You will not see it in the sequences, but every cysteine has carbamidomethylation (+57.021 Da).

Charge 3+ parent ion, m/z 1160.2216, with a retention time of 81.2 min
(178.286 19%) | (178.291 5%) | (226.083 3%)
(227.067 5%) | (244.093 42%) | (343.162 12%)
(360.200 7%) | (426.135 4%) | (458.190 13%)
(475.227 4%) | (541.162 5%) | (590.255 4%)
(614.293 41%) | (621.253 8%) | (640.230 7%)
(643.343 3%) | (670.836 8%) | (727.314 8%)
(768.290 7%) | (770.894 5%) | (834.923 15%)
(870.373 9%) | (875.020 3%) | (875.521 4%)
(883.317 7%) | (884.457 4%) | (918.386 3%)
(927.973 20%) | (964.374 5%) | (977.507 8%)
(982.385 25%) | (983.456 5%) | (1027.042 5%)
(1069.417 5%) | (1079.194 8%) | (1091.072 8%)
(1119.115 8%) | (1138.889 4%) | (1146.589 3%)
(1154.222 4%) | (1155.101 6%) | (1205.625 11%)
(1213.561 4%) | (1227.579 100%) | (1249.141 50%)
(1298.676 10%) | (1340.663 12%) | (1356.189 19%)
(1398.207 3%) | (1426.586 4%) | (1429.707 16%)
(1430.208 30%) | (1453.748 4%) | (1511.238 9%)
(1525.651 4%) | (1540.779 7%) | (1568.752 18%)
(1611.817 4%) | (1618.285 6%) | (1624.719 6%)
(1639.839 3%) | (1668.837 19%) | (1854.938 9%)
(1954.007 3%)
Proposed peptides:
1. DQVDYM(ox)DVSTQQVVSVGASLIPFLE(me)HDDANR (0.90)
Chemical formula: C149H232N40O54S | Calculated mass: 3477.6358 Da | Cleavages seen: 26 of 30 | Precursor neutral mass: 3477.643 Da | Residues whose order the peaks leave open: D1-Q2, P22-F23, A29-R31
Peaks accounted for:
- 226.08: b2-H2O
- 227.07: b2-NH3
- 244.09: b2
- 343.16: b3
- 360.20: y3
- 426.14: int DYM(ox)
- 458.19: b4
- 475.23: y4
- 541.16: int DYM(ox)D
- 590.26: y5
- 614.29: y10^2
- 621.25: b5
- 670.84: y11^2
- 727.31: y6
- 768.29: b6
- 770.89: y13^2
- 834.92: y15^2
- 870.37: y7
- 883.32: b7
- 884.46: y16^2
- 918.39: b8-CH4SO
- 927.97: y17^2
- 964.37: b8-H2O
- 977.51: y18^2
- 982.39: b8
- 983.46: y8
- 1027.04: y19^2
- 1069.42: b9
- 1079.19: y29^3
- 1091.07: y20^2
- 1138.89: prec-CH4SO^3
- 1146.59: y21-NH3^2
- 1154.22: prec-H2O^3
- 1155.10: y21^2
- 1205.63: y22^2
- 1227.58: y10
- 1249.14: y23^2
- 1298.68: y24^2
- 1340.66: y11
- 1356.19: y25^2
- 1426.59: b12
- 1429.71: y26^2
- 1430.21: y26^2 isotope
- 1453.75: y12
- 1511.24: y27^2
- 1525.65: b13
- 1540.78: y13
- 1568.75: y28^2
- 1611.82: y14
- 1618.29: y29^2
- 1624.72: b14
- 1668.84: y15
- 1854.94: y17
- 1954.01: y18

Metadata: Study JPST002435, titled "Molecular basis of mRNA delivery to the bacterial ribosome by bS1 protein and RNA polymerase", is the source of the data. Species sampled: Escherichia coli. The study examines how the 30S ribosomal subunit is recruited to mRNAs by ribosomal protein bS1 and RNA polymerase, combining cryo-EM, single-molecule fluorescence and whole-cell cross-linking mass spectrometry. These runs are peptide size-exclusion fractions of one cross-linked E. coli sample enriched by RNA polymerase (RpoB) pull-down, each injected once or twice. Conditions of this sample: fraction: peptide SEC fraction 6. For digestion, trypsin was used. MS instrument: Orbitrap Fusion Lumos | fragmentation: HCD.